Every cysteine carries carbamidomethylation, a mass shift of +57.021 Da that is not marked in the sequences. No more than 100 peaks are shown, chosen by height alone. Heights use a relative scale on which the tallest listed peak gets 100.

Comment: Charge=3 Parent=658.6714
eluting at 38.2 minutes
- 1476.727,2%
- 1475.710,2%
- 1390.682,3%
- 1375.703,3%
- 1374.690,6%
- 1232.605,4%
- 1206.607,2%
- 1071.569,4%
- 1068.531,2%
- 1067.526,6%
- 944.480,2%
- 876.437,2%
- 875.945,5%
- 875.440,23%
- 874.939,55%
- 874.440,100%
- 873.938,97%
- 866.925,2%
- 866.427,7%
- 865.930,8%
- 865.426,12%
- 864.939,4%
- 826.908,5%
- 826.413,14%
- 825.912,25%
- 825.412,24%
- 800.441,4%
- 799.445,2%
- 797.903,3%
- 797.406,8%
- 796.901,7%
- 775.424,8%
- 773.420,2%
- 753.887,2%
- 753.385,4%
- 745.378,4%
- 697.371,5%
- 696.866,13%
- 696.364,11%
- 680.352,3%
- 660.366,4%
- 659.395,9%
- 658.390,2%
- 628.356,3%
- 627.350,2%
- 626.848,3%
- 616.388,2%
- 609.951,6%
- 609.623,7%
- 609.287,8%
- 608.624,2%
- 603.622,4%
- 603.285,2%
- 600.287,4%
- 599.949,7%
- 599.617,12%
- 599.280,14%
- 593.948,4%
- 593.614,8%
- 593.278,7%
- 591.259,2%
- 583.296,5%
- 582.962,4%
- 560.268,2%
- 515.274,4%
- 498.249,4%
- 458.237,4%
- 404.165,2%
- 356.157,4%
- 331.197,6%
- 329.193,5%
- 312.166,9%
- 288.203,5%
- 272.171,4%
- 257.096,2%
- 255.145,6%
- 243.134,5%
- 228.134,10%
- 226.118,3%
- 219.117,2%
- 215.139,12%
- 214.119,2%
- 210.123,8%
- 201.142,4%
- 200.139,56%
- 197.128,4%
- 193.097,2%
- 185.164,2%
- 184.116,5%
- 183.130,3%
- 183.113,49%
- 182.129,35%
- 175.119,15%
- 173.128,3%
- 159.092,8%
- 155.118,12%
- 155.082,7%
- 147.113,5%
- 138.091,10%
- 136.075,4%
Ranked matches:
#1 QVPGSNPARYEFLWGPR 0.99
Modified residues: none; Formula: C91H132N26O24; Calculated mass: 1972.9908 Da; Share of listed intensity explained: 66%; Bond coverage: 12 of 16; From protein: Melanoma-associated antigen 4 (MAGEA4, P43358); Protein positions: 261-277; Organism: Homo sapiens; Stretches of unproven order: Q1-V2, P7-R9, Y10-E11
Explained peaks: [(175.119, "y1"), (272.171, "y2"), (329.193, "y3"), (515.274, "y4"), (628.356, "y5"), (775.424, "y6"), (1067.526, "y8"), (696.364, "y11++"), (753.385, "y12++"), (796.901, "y13++"), (825.412, "y14++"), (873.938, "y15++"), (582.962, "y15+++"), (228.134, "b2"), (255.145, "y2-NH3"), (312.166, "y3-NH3"), (498.249, "y4-NH3"), (1206.607, "y9-NH3"), (1374.690, "y11-NH3"), (864.939, "y15-H2O++"), (865.426, "y15-NH3++"), (210.123, "b2-H2O"), (200.139, "a2"), (155.082, "int(PG)"), (197.128, "int(VP)"), (356.157, "int(PGSN)"), (136.075, "imm. Y"), (159.092, "imm. W"), (201.142, "a2 isotope"), (583.296, "y15+++ isotope"), (696.866, "y11++ isotope"), (697.371, "y11++ 2nd isotope"), (753.887, "y12++ isotope"), (797.406, "y13++ isotope"), (797.903, "y13++ 2nd isotope"), (825.912, "y14++ isotope"), (826.413, "y14++ 2nd isotope"), (826.908, "y14++ 3rd isotope"), (865.930, "y15-NH3++ isotope"), (866.427, "y15-NH3++ 2nd isotope"), (866.925, "y15-NH3++ 3rd isotope"), (874.440, "y15++ isotope"), (874.939, "y15++ 2nd isotope"), (875.440, "y15++ 3rd isotope"), (1068.531, "y8 isotope"), (1375.703, "y11-NH3 isotope")]

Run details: The sample was obtained from Homo sapiens. The sample: material: lung tissue; clinical group: lung squamous cell carcinoma tumor; method: label-free LC-MS/MS, Q Exactive, basic reversed-phase fractionation; fraction: bRPLC fraction 09. The digestion used trypsin. Precursor fragmentation: HCD.